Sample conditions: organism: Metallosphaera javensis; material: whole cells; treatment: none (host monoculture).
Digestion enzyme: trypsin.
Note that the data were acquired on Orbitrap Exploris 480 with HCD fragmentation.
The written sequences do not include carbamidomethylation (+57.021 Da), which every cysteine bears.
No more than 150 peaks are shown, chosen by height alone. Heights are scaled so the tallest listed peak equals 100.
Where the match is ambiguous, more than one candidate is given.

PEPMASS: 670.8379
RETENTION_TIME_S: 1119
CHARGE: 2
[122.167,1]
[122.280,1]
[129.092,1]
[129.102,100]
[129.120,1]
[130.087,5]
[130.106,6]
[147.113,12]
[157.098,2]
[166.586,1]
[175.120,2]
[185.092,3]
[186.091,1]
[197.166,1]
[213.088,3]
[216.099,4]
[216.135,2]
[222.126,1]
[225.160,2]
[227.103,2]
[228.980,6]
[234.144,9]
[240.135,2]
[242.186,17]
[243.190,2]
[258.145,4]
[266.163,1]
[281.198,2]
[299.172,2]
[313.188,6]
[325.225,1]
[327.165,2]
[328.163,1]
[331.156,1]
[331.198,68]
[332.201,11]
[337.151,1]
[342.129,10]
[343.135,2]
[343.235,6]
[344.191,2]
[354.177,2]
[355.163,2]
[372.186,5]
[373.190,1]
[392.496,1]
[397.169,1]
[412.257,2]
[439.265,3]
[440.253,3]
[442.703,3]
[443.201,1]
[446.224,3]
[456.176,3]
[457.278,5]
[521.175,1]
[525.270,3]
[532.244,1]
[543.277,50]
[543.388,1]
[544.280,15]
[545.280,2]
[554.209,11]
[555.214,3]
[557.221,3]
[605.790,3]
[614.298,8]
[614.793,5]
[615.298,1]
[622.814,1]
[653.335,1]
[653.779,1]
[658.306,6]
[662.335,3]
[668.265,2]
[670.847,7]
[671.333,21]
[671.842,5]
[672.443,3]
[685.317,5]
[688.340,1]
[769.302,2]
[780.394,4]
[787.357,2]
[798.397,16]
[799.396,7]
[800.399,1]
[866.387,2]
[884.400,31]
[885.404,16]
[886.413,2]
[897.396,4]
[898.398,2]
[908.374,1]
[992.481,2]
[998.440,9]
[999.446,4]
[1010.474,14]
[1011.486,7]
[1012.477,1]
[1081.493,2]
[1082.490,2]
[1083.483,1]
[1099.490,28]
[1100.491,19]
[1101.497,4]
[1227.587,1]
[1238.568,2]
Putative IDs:
- IKTNPEDPDPSK: 0.99
Mods: none | Elemental formula: C57H93N15O22 | Error: -0.5 ppm | Cleavages seen: 10 of 11 | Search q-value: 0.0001 | Observed mass: 1339.661 Da | Order not shown by the fragments: P5-E6
Fragment ions: y1-H2O at 129.102; y1-NH3 at 130.087; y1-H2O isotope at 130.106; y1 at 147.113; PS-CO internal at 157.098; PS internal at 185.092; DP internal at 213.088; TN internal at 216.099; y2-H2O at 216.135; b2-NH3 at 225.160; PE internal at 227.103; y2 at 234.144; b2 at 242.186; b2 isotope at 243.190; y3-H2O at 313.188; b3-H2O at 325.225; y3 at 331.198; y3 isotope at 332.201; PED internal at 342.129; PED internal isotope at 343.135; b3 at 343.235; KTN internal at 344.191; PDPS internal at 397.169; b4-H2O at 439.265; b4-NH3 at 440.253; y8++ at 442.703; y8++ isotope at 443.201; y4 at 446.224; NPED internal at 456.176; b4 at 457.278; y5-H2O at 525.270; y5 at 543.277; y5 isotope at 544.280; y5 2nd isotope at 545.280; PEDPD internal at 554.209; PEDPD internal isotope at 555.214; y11-NH3++ at 605.790; y11++ at 614.298; y6 at 658.306; b7-H2O at 780.394; b7 at 798.397; b7 isotope at 799.396; b7 2nd isotope at 800.399; y8-H2O at 866.387; y8 at 884.400; y8 isotope at 885.404; y8 2nd isotope at 886.413; y9 at 998.440; y9 isotope at 999.446; b9 at 1010.474; b9 isotope at 1011.486; y10 at 1099.490; y10 isotope at 1100.491; y10 2nd isotope at 1101.497; y11 at 1227.587